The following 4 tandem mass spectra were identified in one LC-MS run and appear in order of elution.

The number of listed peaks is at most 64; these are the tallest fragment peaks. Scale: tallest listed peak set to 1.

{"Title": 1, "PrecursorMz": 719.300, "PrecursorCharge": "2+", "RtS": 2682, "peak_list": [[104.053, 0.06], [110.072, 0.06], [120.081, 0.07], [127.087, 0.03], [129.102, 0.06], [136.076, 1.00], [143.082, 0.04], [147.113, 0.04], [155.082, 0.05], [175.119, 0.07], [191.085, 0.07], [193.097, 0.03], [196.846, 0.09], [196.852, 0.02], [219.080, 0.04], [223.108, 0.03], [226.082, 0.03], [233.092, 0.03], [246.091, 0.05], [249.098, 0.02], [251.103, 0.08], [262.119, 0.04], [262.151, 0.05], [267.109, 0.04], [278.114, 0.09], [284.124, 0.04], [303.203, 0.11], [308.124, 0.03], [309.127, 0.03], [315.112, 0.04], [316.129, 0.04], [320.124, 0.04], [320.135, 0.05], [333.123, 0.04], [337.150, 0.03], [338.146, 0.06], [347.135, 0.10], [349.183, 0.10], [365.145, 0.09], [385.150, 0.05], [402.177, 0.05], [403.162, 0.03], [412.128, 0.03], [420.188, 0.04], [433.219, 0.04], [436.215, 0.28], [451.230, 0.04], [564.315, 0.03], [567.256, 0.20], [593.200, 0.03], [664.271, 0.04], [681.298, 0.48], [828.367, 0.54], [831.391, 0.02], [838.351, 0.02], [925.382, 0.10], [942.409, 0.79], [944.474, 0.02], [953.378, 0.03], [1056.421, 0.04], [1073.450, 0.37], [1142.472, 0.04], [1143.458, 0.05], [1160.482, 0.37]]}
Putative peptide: GGYSMNFNMSSSR
Match probability: 99%
Bond coverage: 10 of 12
Peaks accounted for: y1 +R 175.119, y2 +S 262.151, y3 +S 349.183, y4 +S 436.215, y5 +M 567.256, y6 +N 681.298, y7 +F 828.367, y8 +N 942.409, y9 +M 1073.450, y10 +S 1160.482, b3 +GGY 278.114, b4 +S 365.145, y6-NH3 664.271, y8-NH3 925.382, y9-NH3 1056.421, y10-H2O 1142.472, y10-NH3 1143.458, b4-H2O 347.135, b6-NH3 593.200, a4 337.150, int(SM-CO) 191.085, int(SM) 219.080, int(YS-CO) 223.108, int(YS-H2O) 233.092, int(MN) 246.091, int(YS) 251.103, int(NF) 262.119, int(GYS) 308.124, int(SMN-H2O) 315.112, int(SMN) 333.123, immonium M 104.053, immonium F 120.081, immonium Y 136.076

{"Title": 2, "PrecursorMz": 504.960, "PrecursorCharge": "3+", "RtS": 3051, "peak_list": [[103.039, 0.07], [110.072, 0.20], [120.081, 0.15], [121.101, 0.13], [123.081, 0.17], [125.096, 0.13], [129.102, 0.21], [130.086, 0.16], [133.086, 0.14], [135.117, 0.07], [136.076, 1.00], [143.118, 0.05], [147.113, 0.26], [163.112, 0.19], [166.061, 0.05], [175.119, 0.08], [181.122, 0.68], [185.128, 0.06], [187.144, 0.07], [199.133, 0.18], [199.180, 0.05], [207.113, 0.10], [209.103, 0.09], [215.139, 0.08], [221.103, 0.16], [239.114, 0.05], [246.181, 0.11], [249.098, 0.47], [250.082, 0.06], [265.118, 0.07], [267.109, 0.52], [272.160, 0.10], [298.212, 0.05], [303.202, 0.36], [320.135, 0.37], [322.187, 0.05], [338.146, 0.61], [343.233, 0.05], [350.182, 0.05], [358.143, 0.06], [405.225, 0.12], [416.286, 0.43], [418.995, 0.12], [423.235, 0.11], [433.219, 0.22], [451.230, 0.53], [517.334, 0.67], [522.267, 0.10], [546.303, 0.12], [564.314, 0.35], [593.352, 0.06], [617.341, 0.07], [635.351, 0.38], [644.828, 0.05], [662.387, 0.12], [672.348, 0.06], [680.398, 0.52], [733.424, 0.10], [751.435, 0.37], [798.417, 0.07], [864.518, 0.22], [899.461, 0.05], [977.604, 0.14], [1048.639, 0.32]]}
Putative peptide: [Acetyl]-REHALLAYTLGVK
Match probability: 99%
Bond coverage: 11 of 12
Peaks accounted for: y1 +K 147.113, y2 +V 246.181, y3 +G 303.202, y4 +L 416.286, y5 +T 517.334, y6 +Y 680.398, y7 +A 751.435, y8 +L 864.518, y9 +L 977.604, y10 +A 1048.639, y11++ +H 593.352, y1-H2O 129.102, y1-NH3 130.086, y6-H2O 662.387, y7-H2O 733.424, int(TLG) 272.160, int(ALL) 298.212, int(EHA-H2O) 320.135, int(HAL) 322.187, int(EHA) 338.146, int(EHAL) 451.230, immonium H 110.072, immonium Y 136.076

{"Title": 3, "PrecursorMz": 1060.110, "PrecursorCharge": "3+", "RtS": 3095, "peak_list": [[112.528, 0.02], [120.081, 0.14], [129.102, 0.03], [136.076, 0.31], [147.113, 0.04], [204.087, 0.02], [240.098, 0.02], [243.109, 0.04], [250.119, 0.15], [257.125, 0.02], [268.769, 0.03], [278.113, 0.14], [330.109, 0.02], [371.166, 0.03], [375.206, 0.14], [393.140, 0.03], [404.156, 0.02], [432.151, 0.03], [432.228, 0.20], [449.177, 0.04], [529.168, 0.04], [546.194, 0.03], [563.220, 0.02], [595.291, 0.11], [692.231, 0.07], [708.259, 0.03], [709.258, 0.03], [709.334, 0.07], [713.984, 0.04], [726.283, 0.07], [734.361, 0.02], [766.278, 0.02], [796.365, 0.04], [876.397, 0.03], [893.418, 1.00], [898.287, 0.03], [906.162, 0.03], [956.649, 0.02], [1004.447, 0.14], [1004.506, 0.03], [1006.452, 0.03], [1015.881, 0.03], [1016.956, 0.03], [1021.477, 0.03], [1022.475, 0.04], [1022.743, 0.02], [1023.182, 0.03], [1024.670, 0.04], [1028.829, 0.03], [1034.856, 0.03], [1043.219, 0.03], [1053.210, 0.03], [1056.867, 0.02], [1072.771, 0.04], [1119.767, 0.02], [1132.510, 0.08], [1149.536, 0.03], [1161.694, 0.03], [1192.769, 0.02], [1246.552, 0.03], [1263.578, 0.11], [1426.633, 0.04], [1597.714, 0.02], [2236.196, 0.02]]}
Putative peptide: NYGGGNYGSGNYNDFGNYNQQPSNYGPMK with an M+1 precursor
Match probability: 85%
Bond coverage: 16 of 28
Peaks accounted for: y1 +K 147.113, y3 +PM 375.206, y4 +G 432.228, y5 +Y 595.291, y6 +N 709.334, y7 +S 796.365, y8 +P 893.418, y9 +Q 1021.477, y10 +Q 1149.536, y11 +N 1263.578, y12 +Y 1426.633, y14 +GN 1597.714, b2 +NY 278.113, b5 +GGG 449.177, b6 +N 563.220, b7 +Y 726.283, y1-H2O 129.102, y8-NH3 876.397, y9-NH3 1004.447, y10-NH3 1132.510, y11-NH3 1246.552, b5-NH3 432.151, b6-NH3 546.194, b7-NH3 709.258, b8-NH3 766.278, a2 250.119, int(NQ) 243.109, int(QQ) 257.125, int(NQQ) 371.166, int(YND) 393.140, immonium F 120.081, immonium Y 136.076, y9 isotope 1022.475

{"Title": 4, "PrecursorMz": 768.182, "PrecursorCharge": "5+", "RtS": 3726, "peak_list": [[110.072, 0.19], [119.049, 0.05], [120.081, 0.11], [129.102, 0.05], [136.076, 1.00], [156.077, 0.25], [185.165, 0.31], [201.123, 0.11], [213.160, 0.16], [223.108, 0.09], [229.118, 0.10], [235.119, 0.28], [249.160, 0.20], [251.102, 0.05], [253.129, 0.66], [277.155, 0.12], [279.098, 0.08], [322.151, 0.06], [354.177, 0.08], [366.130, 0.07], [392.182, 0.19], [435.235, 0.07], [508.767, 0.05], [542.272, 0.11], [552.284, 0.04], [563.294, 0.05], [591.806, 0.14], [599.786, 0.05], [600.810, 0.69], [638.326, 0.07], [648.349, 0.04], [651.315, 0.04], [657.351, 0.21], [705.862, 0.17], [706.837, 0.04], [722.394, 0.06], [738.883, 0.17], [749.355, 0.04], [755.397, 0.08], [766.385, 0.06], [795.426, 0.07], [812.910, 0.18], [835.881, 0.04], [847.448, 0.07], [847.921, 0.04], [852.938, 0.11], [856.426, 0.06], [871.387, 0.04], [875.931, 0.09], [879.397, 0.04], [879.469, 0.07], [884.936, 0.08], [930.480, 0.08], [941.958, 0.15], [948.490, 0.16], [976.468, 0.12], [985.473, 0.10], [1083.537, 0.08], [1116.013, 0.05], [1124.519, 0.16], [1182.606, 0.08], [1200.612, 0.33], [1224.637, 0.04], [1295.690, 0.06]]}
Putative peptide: VIFGSHTGFHVIDVDSGNSYDIYIPSHIQGNITPH
Match probability: 99%
Bond coverage: 24 of 34
Peaks accounted for: y1 +H 156.077, y2 +P 253.129, y3 +T 354.177, y6 +GNI 638.326, y7 +Q 766.385, y8 +I 879.469, y9++ +H 508.767, y10++ +S 552.284, y11 +P 1200.612, y11++ 600.810, y12++ +I 657.351, y13++ +Y 738.883, y14++ +I 795.426, y15++ +D 852.938, b2 +VI 213.160, b10 1083.537, b10++ 542.272, b11 +V 1182.606, b11++ 591.806, b12 +I 1295.690, b12++ 648.349, b13++ +D 705.862, b14++ +V 755.397, b15++ +D 812.910, b16++ +S 856.426, b17++ +G 884.936, b18++ +N 941.958, b19++ +S 985.473, b21++ +YD 1124.519, y2-H2O 235.119, y5-H2O 563.294, y7-NH3 749.355, b17-H2O++ 875.931, b19-H2O++ 976.468, b21-NH3++ 1116.013, a2 185.165, int(ID-CO) 201.123, int(SY-CO) 223.108, int(ID) 229.118, int(IY-CO) 249.160, int(SY) 251.102, int(IY) 277.155, int(YD) 279.098, int(PSH) 322.151, int(SYD) 366.130, int(YDI) 392.182, int(IPSH) 435.235, immonium H 110.072, immonium F 120.081, immonium Y 136.076

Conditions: The origin of the sample is Homo sapiens. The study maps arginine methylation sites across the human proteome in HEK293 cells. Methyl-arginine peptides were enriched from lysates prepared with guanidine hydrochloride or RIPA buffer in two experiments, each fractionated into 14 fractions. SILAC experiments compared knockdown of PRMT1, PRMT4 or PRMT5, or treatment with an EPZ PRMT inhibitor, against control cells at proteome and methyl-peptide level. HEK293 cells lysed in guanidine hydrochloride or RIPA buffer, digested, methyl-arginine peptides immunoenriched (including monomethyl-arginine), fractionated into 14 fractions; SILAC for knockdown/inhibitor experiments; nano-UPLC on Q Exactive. Sample conditions: strain: HEK293; material: cells; fraction: 05. Frag. method: HCD.